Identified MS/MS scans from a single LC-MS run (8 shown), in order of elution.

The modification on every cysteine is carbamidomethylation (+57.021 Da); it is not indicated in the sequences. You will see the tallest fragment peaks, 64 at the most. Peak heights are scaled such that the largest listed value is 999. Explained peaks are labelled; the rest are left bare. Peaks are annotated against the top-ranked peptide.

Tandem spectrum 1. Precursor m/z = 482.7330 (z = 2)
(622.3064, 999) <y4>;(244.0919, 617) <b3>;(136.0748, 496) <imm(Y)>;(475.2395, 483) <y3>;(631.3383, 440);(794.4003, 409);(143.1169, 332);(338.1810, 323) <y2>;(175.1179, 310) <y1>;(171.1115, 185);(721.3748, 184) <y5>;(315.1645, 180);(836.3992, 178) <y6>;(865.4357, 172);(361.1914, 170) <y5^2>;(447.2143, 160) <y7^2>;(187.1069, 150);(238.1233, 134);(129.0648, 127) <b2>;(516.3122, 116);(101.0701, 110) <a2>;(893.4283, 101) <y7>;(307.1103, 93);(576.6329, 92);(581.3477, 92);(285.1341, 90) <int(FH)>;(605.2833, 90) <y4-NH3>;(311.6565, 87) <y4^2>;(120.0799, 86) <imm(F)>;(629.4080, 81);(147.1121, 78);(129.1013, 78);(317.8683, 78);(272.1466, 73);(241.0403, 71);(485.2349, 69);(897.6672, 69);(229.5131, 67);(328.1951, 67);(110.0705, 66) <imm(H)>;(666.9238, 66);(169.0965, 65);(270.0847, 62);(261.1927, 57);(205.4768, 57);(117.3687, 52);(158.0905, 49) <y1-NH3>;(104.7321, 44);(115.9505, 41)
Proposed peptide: AGDVFHYR
Reliability: 0.99
Monoisotopic mass: 963.4563 Da
Mass error: -5.0 ppm
Species: Flavobacterium johnsoniae
Precursor neutral mass: 963.451 Da

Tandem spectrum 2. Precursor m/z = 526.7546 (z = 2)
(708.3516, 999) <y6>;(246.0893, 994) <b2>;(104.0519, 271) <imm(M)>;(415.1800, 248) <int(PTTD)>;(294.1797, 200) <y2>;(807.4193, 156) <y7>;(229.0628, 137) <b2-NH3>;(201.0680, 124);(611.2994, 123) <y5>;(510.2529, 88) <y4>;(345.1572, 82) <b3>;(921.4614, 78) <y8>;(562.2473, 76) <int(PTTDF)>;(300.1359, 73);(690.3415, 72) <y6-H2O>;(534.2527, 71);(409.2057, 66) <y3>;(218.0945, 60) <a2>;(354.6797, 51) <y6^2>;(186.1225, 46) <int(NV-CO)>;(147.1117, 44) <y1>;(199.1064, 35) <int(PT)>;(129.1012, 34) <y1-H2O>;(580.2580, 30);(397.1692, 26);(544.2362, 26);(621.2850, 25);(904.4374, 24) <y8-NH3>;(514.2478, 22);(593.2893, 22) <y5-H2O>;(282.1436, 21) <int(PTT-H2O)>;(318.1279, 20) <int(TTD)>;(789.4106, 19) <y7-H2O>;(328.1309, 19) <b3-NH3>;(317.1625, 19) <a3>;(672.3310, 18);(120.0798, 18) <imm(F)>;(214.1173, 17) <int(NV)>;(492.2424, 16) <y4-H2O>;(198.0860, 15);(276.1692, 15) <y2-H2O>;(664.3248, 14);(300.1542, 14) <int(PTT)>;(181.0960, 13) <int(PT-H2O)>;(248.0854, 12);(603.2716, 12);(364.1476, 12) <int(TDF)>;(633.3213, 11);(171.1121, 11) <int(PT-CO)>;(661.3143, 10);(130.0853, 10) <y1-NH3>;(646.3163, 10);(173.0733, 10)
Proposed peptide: MNVPTTDFK
Reliability: 0.99
Monoisotopic mass: 1051.5008 Da
Mass error: -5.9 ppm
Species: Flavobacterium johnsoniae
Precursor neutral mass: 1051.495 Da

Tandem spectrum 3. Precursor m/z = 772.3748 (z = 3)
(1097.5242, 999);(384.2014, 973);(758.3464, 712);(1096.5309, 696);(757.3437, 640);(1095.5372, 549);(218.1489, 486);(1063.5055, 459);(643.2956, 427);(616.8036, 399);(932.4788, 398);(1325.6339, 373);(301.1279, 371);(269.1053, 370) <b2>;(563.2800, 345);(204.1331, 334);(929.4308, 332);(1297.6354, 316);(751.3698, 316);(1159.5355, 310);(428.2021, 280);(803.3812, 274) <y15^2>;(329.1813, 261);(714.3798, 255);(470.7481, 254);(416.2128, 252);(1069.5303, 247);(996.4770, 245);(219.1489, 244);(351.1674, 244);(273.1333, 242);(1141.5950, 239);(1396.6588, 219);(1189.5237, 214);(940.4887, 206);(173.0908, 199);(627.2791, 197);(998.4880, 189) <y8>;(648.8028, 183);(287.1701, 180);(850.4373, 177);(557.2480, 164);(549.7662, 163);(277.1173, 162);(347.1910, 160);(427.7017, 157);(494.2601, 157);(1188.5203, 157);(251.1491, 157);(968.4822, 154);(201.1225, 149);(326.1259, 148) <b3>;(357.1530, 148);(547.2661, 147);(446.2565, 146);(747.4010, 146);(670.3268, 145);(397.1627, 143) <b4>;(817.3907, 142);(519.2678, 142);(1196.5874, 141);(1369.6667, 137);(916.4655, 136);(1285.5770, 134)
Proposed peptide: MHGAVTLGDGGALHDVTNMYKK
Reliability: 0.90
Monoisotopic mass: 2314.1198 Da
Mass error: -7.4 ppm
Species: Flavobacterium johnsoniae
Precursor neutral mass: 2314.103 Da
Likely also present: HITVNGEVVNIPSYHLKPGDK/3 at m/z 773.08, with b2 251.1491, y4 416.2128, b7 751.3698, b8 850.4373, y10 1141.5950

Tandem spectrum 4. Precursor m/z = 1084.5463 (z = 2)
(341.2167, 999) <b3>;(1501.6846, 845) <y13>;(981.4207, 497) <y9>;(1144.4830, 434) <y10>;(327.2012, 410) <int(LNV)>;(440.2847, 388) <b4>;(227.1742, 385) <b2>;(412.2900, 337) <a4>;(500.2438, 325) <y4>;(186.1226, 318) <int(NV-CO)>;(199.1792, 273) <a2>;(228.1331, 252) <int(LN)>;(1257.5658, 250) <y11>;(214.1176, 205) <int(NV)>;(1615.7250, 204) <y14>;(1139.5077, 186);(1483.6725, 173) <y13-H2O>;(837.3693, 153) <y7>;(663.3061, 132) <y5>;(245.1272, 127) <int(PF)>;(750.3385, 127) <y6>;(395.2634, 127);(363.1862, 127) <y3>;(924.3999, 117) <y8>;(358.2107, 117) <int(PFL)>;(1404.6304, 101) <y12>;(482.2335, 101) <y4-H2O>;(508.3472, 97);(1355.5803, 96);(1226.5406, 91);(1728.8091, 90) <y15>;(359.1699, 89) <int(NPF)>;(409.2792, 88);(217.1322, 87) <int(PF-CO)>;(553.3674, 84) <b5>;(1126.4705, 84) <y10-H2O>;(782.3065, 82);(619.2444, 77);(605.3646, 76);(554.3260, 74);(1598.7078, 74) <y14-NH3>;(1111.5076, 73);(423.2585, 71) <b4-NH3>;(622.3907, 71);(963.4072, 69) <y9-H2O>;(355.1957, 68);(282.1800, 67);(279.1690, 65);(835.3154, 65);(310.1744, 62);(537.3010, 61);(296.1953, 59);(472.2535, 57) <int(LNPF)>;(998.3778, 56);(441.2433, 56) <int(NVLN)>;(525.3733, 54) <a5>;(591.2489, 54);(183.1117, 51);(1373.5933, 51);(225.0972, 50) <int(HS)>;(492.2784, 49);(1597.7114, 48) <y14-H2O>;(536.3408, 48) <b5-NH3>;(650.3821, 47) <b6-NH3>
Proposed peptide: LLNVLNPFLYGSSSYHSEK
Reliability: 0.99
Monoisotopic mass: 2167.0950 Da
Mass error: -7.8 ppm
Species: Flavobacterium johnsoniae
Precursor neutral mass: 2167.078 Da

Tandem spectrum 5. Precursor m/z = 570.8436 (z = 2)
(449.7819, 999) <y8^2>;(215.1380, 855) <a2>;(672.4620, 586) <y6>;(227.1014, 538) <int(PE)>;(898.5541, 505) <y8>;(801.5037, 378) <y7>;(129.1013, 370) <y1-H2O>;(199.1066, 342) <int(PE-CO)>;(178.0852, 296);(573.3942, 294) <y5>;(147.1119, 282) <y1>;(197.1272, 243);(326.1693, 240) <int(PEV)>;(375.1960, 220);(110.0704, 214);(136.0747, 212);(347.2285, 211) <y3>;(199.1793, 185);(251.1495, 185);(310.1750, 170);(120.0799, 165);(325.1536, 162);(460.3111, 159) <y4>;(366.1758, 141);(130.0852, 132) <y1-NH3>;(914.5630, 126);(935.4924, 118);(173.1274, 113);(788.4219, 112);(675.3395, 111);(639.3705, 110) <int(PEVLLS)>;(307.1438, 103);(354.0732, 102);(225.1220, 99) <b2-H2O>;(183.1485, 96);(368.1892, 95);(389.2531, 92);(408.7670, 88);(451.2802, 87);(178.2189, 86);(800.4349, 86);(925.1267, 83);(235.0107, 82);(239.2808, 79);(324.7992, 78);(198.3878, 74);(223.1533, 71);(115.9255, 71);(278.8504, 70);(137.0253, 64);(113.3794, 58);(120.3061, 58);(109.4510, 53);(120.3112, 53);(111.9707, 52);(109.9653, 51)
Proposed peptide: ELPEVLLSLK
Reliability: 0.99
Monoisotopic mass: 1139.6802 Da
Mass error: -6.6 ppm
Species: Flavobacterium johnsoniae
Precursor neutral mass: 1139.673 Da

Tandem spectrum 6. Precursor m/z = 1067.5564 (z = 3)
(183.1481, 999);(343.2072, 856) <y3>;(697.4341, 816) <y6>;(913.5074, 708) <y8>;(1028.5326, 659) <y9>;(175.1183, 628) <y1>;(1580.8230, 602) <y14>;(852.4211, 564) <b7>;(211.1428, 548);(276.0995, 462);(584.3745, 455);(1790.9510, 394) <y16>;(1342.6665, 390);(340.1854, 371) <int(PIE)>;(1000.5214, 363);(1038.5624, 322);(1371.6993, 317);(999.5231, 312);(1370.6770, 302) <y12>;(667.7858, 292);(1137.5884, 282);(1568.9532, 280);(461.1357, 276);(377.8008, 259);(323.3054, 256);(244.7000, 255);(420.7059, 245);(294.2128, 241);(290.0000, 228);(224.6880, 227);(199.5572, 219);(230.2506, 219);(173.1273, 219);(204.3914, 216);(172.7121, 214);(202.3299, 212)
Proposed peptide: AYDKFNILTSSAVPLPIENVDTDQIIPAR
Reliability: 0.90
Monoisotopic mass: 3199.6765 Da
Mass error: -9.1 ppm
Species: Flavobacterium johnsoniae
Precursor neutral mass: 3199.647 Da

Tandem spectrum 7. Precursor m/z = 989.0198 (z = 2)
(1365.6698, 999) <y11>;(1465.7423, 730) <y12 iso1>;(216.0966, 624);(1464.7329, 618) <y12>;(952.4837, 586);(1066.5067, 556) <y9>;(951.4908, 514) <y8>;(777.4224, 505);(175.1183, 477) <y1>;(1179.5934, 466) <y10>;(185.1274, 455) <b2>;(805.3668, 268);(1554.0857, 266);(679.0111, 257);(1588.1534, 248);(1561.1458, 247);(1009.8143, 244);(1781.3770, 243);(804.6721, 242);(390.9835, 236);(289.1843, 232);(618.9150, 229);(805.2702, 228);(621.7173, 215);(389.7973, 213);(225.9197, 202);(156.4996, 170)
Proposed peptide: LASQIVWLDAYITNVDR
Reliability: 0.90
Monoisotopic mass: 1976.0367 Da
Mass error: -5.9 ppm
Species: Flavobacterium johnsoniae
Precursor neutral mass: 1976.025 Da

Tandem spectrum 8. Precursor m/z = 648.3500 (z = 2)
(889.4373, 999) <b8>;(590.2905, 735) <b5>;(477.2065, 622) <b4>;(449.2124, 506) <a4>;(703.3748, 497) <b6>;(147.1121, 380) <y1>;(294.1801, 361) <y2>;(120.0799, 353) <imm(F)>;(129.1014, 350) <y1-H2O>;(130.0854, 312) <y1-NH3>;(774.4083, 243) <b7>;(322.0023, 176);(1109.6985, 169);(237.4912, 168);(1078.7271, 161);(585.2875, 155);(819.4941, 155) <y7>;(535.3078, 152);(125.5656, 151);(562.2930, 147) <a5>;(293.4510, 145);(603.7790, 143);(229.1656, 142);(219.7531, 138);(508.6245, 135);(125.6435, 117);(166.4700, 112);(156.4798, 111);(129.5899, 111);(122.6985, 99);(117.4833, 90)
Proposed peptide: [-17.0265]-QLDHLLADIFK
Reliability: 0.99
Monoisotopic mass: 1294.6921 Da
Mass error: -5.2 ppm
Species: Flavobacterium johnsoniae
Precursor neutral mass: 1294.685 Da

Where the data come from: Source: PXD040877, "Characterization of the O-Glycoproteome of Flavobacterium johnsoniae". The specimen is from Flavobacterium johnsoniae UW101. For digestion, trypsin was used. What were the spectra measured on? Orbitrap Fusion Lumos.